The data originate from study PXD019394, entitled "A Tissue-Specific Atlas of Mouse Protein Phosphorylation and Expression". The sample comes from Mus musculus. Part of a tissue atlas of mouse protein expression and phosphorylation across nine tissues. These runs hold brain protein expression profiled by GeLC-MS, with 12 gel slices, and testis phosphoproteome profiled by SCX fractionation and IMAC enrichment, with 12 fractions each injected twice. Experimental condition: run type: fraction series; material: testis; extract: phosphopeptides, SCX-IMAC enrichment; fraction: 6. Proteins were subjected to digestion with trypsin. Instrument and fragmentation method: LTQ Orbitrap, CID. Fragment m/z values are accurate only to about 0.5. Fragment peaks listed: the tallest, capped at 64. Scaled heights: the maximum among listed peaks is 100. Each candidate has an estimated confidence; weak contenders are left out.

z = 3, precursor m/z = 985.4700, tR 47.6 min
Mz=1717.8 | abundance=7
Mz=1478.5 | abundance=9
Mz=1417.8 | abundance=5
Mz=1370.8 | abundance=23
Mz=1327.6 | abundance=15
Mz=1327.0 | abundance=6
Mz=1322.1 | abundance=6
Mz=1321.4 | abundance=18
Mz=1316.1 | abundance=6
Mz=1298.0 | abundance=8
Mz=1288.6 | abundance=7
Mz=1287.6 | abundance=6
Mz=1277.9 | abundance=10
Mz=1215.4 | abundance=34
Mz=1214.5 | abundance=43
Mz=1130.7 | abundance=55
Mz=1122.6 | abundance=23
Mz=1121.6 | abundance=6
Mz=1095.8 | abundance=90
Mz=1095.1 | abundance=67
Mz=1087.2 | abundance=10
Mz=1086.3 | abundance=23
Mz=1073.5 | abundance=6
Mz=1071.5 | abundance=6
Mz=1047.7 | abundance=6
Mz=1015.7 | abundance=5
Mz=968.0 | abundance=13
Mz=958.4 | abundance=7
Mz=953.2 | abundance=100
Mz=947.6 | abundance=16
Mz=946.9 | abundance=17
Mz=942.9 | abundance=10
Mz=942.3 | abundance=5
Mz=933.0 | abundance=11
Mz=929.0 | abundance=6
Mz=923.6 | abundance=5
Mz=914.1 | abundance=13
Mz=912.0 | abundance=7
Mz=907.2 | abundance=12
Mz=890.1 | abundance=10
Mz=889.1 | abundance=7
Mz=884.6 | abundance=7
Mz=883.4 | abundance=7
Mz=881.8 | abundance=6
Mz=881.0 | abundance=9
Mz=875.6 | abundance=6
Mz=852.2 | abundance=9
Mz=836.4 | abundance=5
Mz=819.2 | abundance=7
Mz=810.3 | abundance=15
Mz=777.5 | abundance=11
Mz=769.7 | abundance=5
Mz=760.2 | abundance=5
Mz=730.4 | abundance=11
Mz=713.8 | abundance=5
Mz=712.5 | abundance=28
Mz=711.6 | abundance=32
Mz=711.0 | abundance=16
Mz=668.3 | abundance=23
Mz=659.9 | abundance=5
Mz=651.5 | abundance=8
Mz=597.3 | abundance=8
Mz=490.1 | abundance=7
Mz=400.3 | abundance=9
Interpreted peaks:
  400.3 y3 +PQR
  711.6 y6 +PTL
  883.4 y8 +GD
  1071.5 y10 +TS
  1287.6 y12 +TD
  769.7 y14++ +IH
  819.2 y15++ +V
  1095.1 y20++
  730.4 y20+++
  1130.7 y21++ +A
  1214.5 y23++ +PA
  914.1 y26+++ +SGS(+79.97)
  1417.8 b14
  942.9 b18++
  1122.6 b22++
  1717.8 y16-H2O
  923.6 y17-H2O++
  1086.3 y20-H2O++
  1321.4 y26-H3PO4++
  668.3 b8-H3PO4
  836.4 b17-H3PO4++
  597.3 b7-H3PO4 or y5-NH3
  953.2 precursor-H3PO4+++
Matches: {"SQSGS(+79.97)PAAPVEQVVIHTDTSGDPTLPQR": "70%", "SQS(+79.97)GSPAAPVEQVVIHTDTSGDPTLPQR": "15%", "S(+79.97)QSGSPAAPVEQVVIHTDTSGDPTLPQR": "10%"}
From protein: Mediator of DNA damage checkpoint protein 1 (Mdc1, Q5PSV9)
Position in protein: 591-618
Organism: Mus musculus
Precursor neutral mass: 2953.388 Da